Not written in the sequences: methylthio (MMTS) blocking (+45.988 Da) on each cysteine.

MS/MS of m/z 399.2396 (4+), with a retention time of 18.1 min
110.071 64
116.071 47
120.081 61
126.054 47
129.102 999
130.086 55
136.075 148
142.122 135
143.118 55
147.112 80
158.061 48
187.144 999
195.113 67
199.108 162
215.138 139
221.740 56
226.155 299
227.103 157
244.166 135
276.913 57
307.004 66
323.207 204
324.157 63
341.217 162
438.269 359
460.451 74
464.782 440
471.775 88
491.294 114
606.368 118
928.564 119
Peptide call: TIPKPEPPKPAPPPK, secure, 99%
Elemental formula: C76H124N18O19 | Mass error: +0.2 ppm
Interpreted peaks: 129.102 is y1-H2O; 187.144 is a2; 464.782 is y9 2+; 438.269 is y4; 226.155 is y2-H2O; 323.207 is y3-H2O; 199.108 is int. PE-CO; 341.217 is y3; 227.103 is int. PE; 215.138 is b2; 244.166 is y2; 928.564 is y9; 491.294 is int. PPKPA; 147.112 is y1; 195.113 is int. PP; 324.157 is int. PEP; 130.086 is y1-NH3

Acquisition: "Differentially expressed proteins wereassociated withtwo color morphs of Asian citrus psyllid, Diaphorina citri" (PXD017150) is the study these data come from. organism=Diaphorina citri. For digestion, trypsin was used. MS used: Q Exactive.